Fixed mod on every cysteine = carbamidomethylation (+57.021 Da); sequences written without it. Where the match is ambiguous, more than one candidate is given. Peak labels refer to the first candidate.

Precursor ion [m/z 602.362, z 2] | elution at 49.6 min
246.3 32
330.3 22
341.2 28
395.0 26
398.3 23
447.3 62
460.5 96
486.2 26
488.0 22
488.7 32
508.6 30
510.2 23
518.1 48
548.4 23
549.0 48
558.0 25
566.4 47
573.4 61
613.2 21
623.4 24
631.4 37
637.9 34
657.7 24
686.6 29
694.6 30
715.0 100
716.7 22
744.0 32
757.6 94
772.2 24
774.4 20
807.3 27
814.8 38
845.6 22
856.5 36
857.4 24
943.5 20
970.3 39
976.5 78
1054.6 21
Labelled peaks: 246.3 (y2 +AR), 460.5 (y4 +IT), 573.4 (y5 +L), 686.6 (y6 +L), 757.6 (y7 +A), 856.5 (y8 +V), 510.2 (y9(2+) +Y), 447.3 (b4), 518.1 (b5 +A), 631.4 (b6 +L), 330.3 (b3-H2O or y3-NH3), 857.4 (y8 M+1)
Candidate: SPYVALLITAR
Reliability: 0.99
Competing matches: none
PTMs: none
Calculated mass: 1202.7023 Da
Share of listed intensity explained: 38%
Backbone bonds with an ion: 7 of 10
Source protein: Protein ABHD1 (Abhd1, Q9QZC8)
Location: 353-363
Organism: Mus musculus
Residues whose order the peaks leave open: S1-P2, I8-T9, A10-R11

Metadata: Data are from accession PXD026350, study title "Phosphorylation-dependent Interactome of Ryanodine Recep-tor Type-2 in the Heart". Organism of origin: Mus musculus. Sample conditions: material: heart ventricle lysate. Enzyme used for proteolysis: trypsin. The mass spectrometer used was LTQ Orbitrap Discovery, with CID as the fragmentation method. Fragment tolerance: 0.5 m/z.